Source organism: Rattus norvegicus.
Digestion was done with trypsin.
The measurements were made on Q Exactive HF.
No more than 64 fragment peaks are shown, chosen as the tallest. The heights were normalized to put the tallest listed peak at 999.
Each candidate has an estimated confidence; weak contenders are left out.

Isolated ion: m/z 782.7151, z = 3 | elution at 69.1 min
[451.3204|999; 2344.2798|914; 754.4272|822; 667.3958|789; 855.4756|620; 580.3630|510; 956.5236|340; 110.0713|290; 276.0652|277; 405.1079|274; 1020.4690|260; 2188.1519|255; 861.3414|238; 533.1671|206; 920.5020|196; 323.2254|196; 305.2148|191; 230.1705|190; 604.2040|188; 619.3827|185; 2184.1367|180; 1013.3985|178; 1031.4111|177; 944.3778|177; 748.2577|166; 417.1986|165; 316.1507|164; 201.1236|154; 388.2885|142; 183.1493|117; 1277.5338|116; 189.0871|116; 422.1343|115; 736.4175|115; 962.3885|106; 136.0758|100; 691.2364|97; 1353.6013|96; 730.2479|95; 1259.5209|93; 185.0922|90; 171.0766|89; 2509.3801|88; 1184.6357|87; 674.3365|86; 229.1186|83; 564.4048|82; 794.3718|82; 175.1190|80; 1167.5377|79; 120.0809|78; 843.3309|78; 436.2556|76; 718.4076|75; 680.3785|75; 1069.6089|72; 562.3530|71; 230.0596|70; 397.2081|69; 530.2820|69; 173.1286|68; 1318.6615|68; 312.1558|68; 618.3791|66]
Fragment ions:
* 451.3204 = y1 +K(+304.21)
* 580.3630 = y2 +E
* 667.3958 = y3 +S
* 754.4272 = y4 +S
* 855.4756 = y5 +T
* 956.5236 = y6 +T
* 1069.6089 = y7 +L
* 1184.6357 = y8 +D
* 276.0652 = b2 +C(+57.02)D
* 405.1079 = b3 +E
* 533.1671 = b4 +Q
* 604.2040 = b5 +A
* 691.2364 = b6 +S
* 748.2577 = b7 +G
* 861.3414 = b8 +L
* 962.3885 = b9 +T
* 1277.5338 = b12 +SLD
* 562.3530 = y2-H2O
* 736.4175 = y4-H2O
* 730.2479 = b7-H2O
* 843.3309 = b8-H2O
* 944.3778 = b9-H2O
* 1031.4111 = b10-H2O
* 1259.5209 = b12-H2O
* 171.0766 = int(TS-H2O)
* 173.1286 = int(SL-CO)
* 189.0871 = int(TS)
* 201.1236 = int(SL)
* 229.1186 = int(LD)
* 316.1507 = int(SLD)
* 417.1986 = int(TSLD)
* 305.2148 = cleaved tag
Assignment: C(+57.02)DEQASGLTSLDLTTSSEK(+304.21)
Confidence in the match: 0.99
Formula: C89[13C]7H161N23[15N]2O40S | Monoisotopic mass: 2345.1229 Da | Error: +0.2 ppm | Matched intensity: 62% | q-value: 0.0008 | Order not shown by the fragments: C1-D2, S10-L11